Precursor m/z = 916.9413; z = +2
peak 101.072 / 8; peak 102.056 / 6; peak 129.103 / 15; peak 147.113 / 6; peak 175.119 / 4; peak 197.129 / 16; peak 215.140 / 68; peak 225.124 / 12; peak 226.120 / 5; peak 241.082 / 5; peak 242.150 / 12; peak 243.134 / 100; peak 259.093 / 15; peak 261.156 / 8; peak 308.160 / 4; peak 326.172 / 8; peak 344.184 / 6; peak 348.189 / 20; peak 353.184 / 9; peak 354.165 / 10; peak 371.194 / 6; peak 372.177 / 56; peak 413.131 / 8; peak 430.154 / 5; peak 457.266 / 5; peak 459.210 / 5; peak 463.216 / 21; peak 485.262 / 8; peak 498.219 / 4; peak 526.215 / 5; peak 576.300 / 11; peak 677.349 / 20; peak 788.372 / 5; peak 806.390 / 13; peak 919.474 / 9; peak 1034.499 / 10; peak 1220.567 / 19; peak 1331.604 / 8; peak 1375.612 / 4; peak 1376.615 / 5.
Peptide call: LEELQGEDIETLDSNK (confidence 99%)
PTMs: none
Molecular formula: C76H125N19O33
Cleavages seen: 13 of 15
Protein match: Eukaryotic translation initiation factor 3 subunit A (eif3a, Q7RWT1)
Taxon: Neurospora crassa
Order taken from the database: L1-E2, G6-E7
Fragment annotation:
| m/z | ion |
|---|---|
| 101.072 | imm Q |
| 102.056 | imm E |
| 129.103 | y1-H2O |
| 147.113 | y1 |
| 215.140 | a2 |
| 225.124 | b2-H2O |
| 241.082 | internal EE-H2O |
| 242.150 | internal LQ |
| 243.134 | b2 |
| 259.093 | internal EE |
| 261.156 | y2 |
| 344.184 | a3 |
| 348.189 | y3 |
| 353.184 | internal ELQ-H2O |
| 354.165 | b3-H2O |
| 371.194 | internal ELQ |
| 372.177 | b3 |
| 430.154 | internal QGED |
| 457.266 | a4 |
| 459.210 | internal DIET |
| 463.216 | y4 |
| 485.262 | b4 |
| 576.300 | y5 |
| 677.349 | y6 |
| 788.372 | y7-H2O |
| 806.390 | y7 |
| 919.474 | y8 |
| 1034.499 | y9 |
| 1220.567 | y11 |
| 1331.604 | y12-NH3 |

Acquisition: The sample was obtained from Neurospora crassa. Conditions of this sample: strain: FGSC 2489; genotype: wild type; medium: Vogel's salts, pre-grown on 2% sucrose; treatment: D-xylose; dose: 2 mM; time: 2 minute. Proteins were proteolysed with trypsin. MS/MS acquired on Q Exactive.